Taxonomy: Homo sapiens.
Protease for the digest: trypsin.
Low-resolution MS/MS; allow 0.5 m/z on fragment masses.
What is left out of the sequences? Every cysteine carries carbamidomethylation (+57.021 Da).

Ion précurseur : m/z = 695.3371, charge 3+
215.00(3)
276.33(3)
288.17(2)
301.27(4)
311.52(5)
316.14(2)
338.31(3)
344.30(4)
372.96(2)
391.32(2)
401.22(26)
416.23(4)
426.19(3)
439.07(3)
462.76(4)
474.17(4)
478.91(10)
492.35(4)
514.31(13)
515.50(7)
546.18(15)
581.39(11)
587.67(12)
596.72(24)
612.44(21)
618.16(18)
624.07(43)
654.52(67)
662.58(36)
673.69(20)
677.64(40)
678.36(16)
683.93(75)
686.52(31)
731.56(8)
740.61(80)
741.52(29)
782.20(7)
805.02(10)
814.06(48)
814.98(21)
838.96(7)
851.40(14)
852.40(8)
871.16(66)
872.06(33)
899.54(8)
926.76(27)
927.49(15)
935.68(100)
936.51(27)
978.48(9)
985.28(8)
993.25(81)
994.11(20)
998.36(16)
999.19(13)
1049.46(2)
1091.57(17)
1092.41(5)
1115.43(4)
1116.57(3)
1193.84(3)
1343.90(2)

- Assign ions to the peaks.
  y3+	401.22
y4+	514.31
y8++	478.91
y11++	654.52
y13++	740.61
y14++	814.06
y15++	871.16
y15+++	581.39
y16++	935.68
y16+++	624.07
y17++	993.25
y17+++	662.58
b2+	215.00
b3+	344.30
y7-H2O+	851.40
y13-H2O++	731.56
y14-H2O++	805.02
b9-H2O++	474.17
a3+	316.14
a6+	678.36

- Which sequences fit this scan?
  VDENM[Oxidation]TASTYSLNKIPER (0.99)